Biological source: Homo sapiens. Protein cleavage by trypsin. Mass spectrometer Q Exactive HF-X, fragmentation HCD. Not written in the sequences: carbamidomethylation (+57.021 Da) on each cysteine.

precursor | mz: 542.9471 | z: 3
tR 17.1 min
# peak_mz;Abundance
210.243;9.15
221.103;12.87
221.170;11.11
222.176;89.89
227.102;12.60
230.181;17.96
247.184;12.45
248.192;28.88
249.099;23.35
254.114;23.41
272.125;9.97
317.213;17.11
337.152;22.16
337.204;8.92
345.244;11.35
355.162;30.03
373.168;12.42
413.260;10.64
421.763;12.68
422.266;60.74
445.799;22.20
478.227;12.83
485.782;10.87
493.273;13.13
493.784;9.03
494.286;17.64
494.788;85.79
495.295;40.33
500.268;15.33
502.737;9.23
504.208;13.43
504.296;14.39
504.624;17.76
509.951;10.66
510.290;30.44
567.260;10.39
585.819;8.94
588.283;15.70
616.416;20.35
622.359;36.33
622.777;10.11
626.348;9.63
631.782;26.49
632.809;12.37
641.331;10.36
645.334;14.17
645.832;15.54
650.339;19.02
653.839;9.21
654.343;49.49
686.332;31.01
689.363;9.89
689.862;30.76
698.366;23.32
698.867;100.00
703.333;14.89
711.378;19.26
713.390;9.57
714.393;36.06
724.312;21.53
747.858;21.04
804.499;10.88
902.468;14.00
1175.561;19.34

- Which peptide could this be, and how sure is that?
  K[+4.0251]PEEES[+79.9663]PR[+6.0201]K[+4.0251]DDAK[+4.0251]
Confidence: near certain, 99%

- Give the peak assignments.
    222.18 y2
  230.18 b2
  337.20 y3
  413.26 y7-H2O^2
  422.27 y7^2
  510.29 precursor-H3PO4^3
  585.82 y10-H3PO4^2
  622.36 internal-PR[+6.0201]K[+4.0251]DD
  650.34 y11-H3PO4^2
  654.34 b11-H3PO4^2
  686.33 b6-H3PO4
  689.86 b12-H3PO4^2
  698.87 y12-H3PO4^2
  703.33 b11^2
  747.86 y12^2

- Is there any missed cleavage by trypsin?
  None present.

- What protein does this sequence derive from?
  Nuclear autoantigenic sperm protein (NASP, P49321), residues 721 to 733.